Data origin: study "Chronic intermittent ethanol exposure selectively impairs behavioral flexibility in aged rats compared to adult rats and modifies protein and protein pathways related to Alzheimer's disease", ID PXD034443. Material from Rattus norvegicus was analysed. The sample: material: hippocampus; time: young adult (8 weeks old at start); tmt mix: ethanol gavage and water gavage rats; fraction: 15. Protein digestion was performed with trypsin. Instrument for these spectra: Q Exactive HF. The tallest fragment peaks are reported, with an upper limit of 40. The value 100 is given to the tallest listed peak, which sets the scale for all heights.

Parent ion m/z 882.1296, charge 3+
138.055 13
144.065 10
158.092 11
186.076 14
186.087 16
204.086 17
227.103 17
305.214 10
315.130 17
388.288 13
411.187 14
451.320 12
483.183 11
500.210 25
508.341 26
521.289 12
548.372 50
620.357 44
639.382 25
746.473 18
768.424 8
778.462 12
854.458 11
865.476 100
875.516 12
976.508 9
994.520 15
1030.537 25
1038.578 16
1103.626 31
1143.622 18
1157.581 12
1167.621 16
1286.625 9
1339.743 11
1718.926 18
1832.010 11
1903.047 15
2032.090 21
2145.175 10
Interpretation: NAENAIEALK[+304.2071]EYEPEMGK[+304.2071]
ID confidence: 99%
Modified residues: a TMTpro tag on K10 and a TMTpro tag on K18; Molecular formula: C103[13C]14H188N24[15N]4O38S; Theoretical neutral mass: 2643.3711 Da; Precursor error: -1.6 ppm; Order not fixed by the main ion series: N1-A2, N4-A5
Labelled peaks: 158.092 is a_2+, 186.087 is b_2+, 227.103 is internal-EP, 305.214 is intact tag, 315.130 is b_3+, 451.320 is y_1+, 483.183 is b_5-NH3+, 500.210 is b_5+, 508.341 is y_2+, 639.382 is y_3+, 746.473 is internal-EALK[+304.2071], 768.424 is y_4+, 854.458 is internal-K[+304.2071]EYE, 865.476 is y_5+, 976.508 is y_6-H2O+, 994.520 is y_6+, 1157.581 is y_7+, 1286.625 is y_8+, 1718.926 is y_9+, 1832.010 is y_10+, 1903.047 is y_11+, 2032.090 is y_12+, 2145.175 is y_13+